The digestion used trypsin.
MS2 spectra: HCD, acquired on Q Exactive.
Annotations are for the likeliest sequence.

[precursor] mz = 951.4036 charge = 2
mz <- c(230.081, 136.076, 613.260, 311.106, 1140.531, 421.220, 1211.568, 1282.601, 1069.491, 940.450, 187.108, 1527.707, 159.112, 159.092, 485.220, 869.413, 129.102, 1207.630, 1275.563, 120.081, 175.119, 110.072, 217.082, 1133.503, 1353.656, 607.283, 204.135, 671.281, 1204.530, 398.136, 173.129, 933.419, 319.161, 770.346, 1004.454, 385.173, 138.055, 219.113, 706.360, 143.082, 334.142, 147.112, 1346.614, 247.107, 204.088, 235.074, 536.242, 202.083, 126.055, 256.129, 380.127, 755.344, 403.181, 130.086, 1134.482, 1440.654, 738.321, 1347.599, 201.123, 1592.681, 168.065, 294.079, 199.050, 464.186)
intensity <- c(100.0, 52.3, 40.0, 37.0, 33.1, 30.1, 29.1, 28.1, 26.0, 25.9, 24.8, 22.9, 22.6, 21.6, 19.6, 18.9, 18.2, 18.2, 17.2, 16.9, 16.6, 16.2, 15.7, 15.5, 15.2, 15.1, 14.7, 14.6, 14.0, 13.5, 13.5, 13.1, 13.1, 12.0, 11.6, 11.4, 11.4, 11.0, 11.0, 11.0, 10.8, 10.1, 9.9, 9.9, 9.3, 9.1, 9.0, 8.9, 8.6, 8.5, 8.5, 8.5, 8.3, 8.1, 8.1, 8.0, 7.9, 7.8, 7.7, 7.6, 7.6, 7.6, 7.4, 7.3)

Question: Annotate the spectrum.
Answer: 175.119 y_1 +R | 485.220 y_3 +YM[Oxidation] | 671.281 y_5 +AD | 770.346 y_6 +V | 933.419 y_7 +Y | 1004.454 y_8 +A | 1133.503 y_9 +E | 1204.530 y_10 +A | 1275.563 y_11 +A | 1346.614 y_12 +A | 311.106 b_2 +YM[Oxidation] | 398.136 b_3 +S | 421.220 y_3-CH4SO | 607.283 y_5-CH4SO | 869.413 y_7-CH4SO | 940.450 y_8-CH4SO | 1069.491 y_9-CH4SO | 1140.531 y_10-CH4SO | 1211.568 y_11-CH4SO | 1282.601 y_12-CH4SO | 1527.707 y_15-CH4SO | 247.107 b_2-CH4SO | 334.142 b_3-CH4SO | 380.127 b_3-H2O | 136.076 imm(Y)

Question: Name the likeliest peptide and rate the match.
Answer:
* YM[Oxidation]SSAAAAEAYVADYM[Oxidation]R (almost certain, 99%)